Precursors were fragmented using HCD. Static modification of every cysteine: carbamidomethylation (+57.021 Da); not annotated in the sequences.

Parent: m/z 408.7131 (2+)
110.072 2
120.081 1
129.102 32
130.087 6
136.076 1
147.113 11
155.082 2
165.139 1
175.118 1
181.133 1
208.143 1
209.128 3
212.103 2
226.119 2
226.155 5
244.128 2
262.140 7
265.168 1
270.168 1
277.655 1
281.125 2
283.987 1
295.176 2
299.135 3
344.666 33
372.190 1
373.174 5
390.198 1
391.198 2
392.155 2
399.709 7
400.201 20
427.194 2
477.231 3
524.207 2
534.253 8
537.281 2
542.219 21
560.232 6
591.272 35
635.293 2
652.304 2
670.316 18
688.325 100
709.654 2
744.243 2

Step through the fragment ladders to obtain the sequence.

The neutral mass calculated from the precursor m/z 408.7131 and charge 2+ is 815.412 Da.

y series from the C-terminal end, starting value H2O + H+ (19.018):
y1 147.113: +128.095 = K
y2 262.140: +115.027 = D
y3 390.198: +128.058 = Q
y4 477.231: +87.033 = S
y5 534.253: +57.022 = G
y6 591.272: +57.019 = G
y7 688.325: +97.053 = P
Difference between MH+ and the last y ion: 128.09 = K

b-ion ladder, read starting at the N-terminus, from a single proton (1.007):
b2 226.155: +225.148 = possibly K + P
b? 670.316: +444.161 = a gap, left open
Remainder from the last b ion to MH+ minus water: 128.09 = K

matched_peptide = KPGGSQDK; calculated_mass = 815.414 Da.

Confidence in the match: secure, 99%
Peak annotations: 129.102 (y1-H2O) | 130.087 (y1-NH3) | 147.113 (y1) | 155.082 (internal PG) | 208.143 (b2-H2O) | 209.128 (b2-NH3) | 212.103 (internal PGG) | 226.155 (b2) | 244.128 (y2-H2O) | 262.140 (y2) | 265.168 (b3-H2O) | 299.135 (internal PGGS) | 344.666 (y7 2+) | 372.190 (y3-H2O) | 373.174 (y3-NH3) | 390.198 (y3) | 399.709 (p-H2O 2+) | 400.201 (p-NH3 2+) | 427.194 (internal PGGSQ) | 477.231 (y4) | 534.253 (y5) | 537.281 (b6-H2O) | 542.219 (internal PGGSQD) | 591.272 (y6) | 652.304 (b7-H2O) | 670.316 (b7) | 688.325 (y7)